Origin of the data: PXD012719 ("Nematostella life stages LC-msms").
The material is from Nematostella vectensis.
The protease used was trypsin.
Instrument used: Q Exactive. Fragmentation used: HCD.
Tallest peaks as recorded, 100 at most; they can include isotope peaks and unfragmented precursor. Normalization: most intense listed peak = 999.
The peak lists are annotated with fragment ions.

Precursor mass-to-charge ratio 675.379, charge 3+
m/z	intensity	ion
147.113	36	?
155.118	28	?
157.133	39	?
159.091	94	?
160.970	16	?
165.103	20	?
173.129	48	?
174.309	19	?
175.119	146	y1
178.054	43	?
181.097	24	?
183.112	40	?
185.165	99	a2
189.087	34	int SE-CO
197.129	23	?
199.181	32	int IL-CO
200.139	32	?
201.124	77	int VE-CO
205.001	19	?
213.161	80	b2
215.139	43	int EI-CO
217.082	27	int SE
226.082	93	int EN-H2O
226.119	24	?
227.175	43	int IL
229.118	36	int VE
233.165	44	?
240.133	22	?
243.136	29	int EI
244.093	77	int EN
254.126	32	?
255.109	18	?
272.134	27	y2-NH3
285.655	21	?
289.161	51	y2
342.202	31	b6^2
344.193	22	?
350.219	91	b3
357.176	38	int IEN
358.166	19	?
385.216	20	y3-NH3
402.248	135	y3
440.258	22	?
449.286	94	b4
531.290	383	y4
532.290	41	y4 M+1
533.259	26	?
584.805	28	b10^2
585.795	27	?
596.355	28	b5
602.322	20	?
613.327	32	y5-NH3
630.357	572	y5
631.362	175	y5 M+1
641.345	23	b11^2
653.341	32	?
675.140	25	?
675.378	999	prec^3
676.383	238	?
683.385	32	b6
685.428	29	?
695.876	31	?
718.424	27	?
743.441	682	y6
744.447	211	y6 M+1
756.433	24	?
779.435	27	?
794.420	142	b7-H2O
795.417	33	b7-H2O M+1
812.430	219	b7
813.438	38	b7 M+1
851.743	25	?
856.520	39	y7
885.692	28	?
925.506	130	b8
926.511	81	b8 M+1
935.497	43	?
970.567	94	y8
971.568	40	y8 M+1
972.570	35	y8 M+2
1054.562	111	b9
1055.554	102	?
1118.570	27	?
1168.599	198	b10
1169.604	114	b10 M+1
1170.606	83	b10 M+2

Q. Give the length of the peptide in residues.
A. Residues: 17.

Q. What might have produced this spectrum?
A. IVHVFSEIENILVELNR
Match confidence: 0.99

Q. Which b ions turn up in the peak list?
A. b2, b3, b4, b5, b6, b7, b8, b9, b10 and b11.

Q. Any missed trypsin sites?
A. No missed sites.

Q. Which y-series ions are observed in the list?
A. y1, y2, y3, y4, y5, y6, y7 and y8.